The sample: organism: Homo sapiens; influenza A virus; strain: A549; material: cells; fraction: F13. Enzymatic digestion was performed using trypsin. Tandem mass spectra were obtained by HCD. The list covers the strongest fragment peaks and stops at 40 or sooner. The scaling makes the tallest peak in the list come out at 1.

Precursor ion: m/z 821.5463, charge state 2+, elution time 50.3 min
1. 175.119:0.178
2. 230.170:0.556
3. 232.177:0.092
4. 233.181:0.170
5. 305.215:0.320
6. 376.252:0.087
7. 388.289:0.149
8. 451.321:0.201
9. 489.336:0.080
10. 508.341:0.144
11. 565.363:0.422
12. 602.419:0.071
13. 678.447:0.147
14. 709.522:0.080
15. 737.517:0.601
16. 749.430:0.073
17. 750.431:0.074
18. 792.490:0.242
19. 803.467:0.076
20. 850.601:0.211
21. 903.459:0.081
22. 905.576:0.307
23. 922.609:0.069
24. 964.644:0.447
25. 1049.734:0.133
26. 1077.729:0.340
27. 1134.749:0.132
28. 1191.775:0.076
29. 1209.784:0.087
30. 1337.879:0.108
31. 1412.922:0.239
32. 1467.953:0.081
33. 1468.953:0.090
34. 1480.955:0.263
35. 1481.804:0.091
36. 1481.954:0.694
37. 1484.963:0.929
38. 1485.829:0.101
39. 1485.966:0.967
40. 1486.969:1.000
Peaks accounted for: 737.517 -> b1; 964.644 -> b3; 565.363 -> y3; 1077.729 -> b4; 305.215 -> intact tag; 905.576 -> y6; 792.490 -> y5; 850.601 -> b2; 451.321 -> y1; 678.447 -> y4; 508.341 -> y2; 1049.734 -> a4; 1134.749 -> b5; 709.522 -> a1; 1191.775 -> b6
Hits: {"(+304.21)-K(+304.21)LNIGGK(+304.21)": 0.99}
PTMs: a TMTpro tag on the N-terminus, a TMTpro tag on K1 and a TMTpro tag on K7 | Elemental formula: C56[13C]21H135N13[15N]6O18 | Calculated mass: 1641.0759 Da | Bonds covered: 6 of 6 | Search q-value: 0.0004 | Organism: Homo sapiens | Stretches of unproven order: none